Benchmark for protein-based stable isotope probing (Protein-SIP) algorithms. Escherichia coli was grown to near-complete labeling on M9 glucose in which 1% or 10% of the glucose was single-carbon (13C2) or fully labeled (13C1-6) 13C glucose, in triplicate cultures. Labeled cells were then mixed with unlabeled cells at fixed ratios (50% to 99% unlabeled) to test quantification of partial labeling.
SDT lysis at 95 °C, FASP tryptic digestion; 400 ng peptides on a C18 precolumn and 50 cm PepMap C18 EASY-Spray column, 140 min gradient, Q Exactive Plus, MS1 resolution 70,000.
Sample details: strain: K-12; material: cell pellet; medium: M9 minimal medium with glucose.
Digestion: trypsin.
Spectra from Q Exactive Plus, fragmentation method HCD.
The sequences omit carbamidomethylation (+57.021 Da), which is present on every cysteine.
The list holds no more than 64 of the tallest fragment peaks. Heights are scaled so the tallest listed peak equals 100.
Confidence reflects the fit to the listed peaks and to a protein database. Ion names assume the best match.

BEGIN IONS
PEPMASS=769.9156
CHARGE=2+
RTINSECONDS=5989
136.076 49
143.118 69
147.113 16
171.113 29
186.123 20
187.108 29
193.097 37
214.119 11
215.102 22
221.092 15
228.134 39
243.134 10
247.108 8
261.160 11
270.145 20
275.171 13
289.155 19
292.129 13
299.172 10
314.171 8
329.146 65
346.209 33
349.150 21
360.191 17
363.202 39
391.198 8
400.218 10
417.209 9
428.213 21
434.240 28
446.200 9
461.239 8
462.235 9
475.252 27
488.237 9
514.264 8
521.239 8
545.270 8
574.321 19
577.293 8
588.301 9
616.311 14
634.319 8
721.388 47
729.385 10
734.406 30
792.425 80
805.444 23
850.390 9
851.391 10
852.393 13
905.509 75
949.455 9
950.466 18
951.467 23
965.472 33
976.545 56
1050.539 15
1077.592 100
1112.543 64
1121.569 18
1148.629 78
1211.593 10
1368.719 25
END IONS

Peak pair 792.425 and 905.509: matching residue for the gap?
The peaks are 113.084 apart, matching leucine or isoleucine (L/I) with residue mass 113.084.

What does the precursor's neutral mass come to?
1537.817 Da, obtained as 2 × (m/z − 1.00728).

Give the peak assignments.
147.113	y1+ +K
275.171	y3+ +GA
346.209	y4+ +A
475.252	y5+ +E
574.321	y6+ +V
721.388	y7+ +F
792.425	y8+ +A
905.509	y9+ +L
976.545	y10+ +A
1077.592	y11+ +T
1148.629	y12+ +A
1368.719	y14+ +GY
171.113	b2+ +GI
228.134	b3+ +G
391.198	b4+ +Y
462.235	b5+ +A
634.319	b7+ +TA
545.270	b6-H2O+
616.311	b7-H2O+
143.118	a2+
363.202	a4+
434.240	a5+
193.097	internal-GY-CO
221.092	internal-GY
292.129	internal-GYA
136.076	imm(Y)

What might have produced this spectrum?
GIGYATALAFVEAGAK - secure, 99%
Likely co-fragmented peptide: DVNVFCAPYDLVK, 2+, precursor 770.38. Ions: b2+ 215.102, b3+ 329.146, b4+ 428.213, y6+ 734.406, y7+ 805.444, y8+ 965.472, y9+ 1112.543